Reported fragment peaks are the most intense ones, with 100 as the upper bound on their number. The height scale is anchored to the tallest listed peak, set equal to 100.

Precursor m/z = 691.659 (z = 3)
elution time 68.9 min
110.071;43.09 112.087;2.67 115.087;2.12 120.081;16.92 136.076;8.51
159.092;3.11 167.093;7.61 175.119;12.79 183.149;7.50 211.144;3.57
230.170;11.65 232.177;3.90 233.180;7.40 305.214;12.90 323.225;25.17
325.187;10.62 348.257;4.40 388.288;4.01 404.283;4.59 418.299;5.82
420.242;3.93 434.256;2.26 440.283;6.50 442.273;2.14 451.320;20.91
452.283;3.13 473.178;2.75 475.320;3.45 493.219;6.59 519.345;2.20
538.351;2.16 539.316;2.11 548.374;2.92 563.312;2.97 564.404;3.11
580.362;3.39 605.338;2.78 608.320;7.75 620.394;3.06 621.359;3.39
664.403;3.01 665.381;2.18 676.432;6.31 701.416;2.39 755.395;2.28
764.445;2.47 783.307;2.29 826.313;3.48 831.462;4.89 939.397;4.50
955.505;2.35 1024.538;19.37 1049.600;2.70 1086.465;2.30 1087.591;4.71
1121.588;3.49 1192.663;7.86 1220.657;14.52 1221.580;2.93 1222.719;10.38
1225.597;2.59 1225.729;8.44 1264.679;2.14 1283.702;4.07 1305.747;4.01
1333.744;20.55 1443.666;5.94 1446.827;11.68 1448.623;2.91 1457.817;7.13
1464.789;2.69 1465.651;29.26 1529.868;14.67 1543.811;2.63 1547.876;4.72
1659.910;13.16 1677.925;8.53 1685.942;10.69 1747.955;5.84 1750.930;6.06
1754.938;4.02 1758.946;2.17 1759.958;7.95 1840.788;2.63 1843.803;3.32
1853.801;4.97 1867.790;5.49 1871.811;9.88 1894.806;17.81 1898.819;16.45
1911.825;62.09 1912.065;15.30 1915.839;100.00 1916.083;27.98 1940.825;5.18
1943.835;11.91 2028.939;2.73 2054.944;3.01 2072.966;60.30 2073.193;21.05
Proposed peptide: unknown
Measured neutral mass: 2071.955 Da

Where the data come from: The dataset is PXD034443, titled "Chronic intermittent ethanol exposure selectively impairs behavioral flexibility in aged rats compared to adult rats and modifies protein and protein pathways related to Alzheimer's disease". Biological source: Rattus norvegicus. Experimental condition: material: hippocampus; time: aged (70 weeks old at start); tmt mix: ethanol gavage and water gavage rats; fraction: 23. Digestion protease: trypsin. Mass spectrometer: Q Exactive HF.